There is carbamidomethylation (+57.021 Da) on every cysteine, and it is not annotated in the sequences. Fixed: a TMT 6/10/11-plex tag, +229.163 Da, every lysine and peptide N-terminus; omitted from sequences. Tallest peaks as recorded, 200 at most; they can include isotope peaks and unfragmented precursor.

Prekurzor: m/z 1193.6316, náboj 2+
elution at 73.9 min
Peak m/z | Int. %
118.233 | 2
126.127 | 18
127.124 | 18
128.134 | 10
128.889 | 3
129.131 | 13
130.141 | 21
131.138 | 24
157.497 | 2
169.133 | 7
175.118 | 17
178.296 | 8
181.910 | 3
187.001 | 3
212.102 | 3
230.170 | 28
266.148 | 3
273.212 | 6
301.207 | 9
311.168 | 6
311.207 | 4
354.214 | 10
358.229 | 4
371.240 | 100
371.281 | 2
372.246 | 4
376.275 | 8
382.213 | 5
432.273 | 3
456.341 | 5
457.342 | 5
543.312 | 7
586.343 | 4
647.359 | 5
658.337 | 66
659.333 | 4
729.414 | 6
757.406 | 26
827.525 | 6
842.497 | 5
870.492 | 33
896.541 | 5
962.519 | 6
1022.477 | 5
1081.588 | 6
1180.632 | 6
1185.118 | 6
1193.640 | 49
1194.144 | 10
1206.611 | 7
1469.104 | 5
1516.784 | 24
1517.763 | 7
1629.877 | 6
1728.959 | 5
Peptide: AGGQDVLPNVALNSTAYDPVR - 99%
Chemical formula: C101[13C]4H169N28[15N]O34; Theoretical neutral mass: 2385.2491 Da; Share of listed intensity explained: 83%; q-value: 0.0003; Source protein: Homeobox protein Hox-C6 (HOXC6, P09630); Protein positions: 15-35; Neutral mass: 2385.249 Da
Marked peaks:
  126.13 reporter
  127.12 reporter
  128.13 reporter
  129.13 reporter
  130.14 reporter
  131.14 reporter
  175.12 y1
  212.10 int(PN)
  230.17 intact tag
  273.21 a1
  301.21 b1
  354.21 y3-NH3
  358.23 b2
  371.24 y3
  372.25 y3 isotope
  543.31 b4
  658.34 b5
  729.41 a6
  757.41 b6
  842.50 a7
  870.49 b7
  1022.48 y9
  1081.59 b9
  1185.12 precursor-NH3 2+
  1193.64 precursor 2+
  1194.14 precursor 2+ isotope
  1206.61 y11
  1516.78 y14
  1629.88 y15
  1728.96 y16

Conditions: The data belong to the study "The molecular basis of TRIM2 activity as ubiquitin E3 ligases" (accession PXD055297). Species in the dataset: Homo sapiens and Mus musculus. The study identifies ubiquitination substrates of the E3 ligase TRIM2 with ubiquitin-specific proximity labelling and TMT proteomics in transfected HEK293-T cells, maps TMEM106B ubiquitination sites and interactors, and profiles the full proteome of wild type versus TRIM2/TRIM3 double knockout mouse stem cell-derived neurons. Experimental condition: method: TMT isobaric labelling, high pH reversed-phase fractionation, nanoLC-MS/MS DDA; fraction: fraction 10. The sample was digested using trypsin. Ion dissociation was performed by HCD.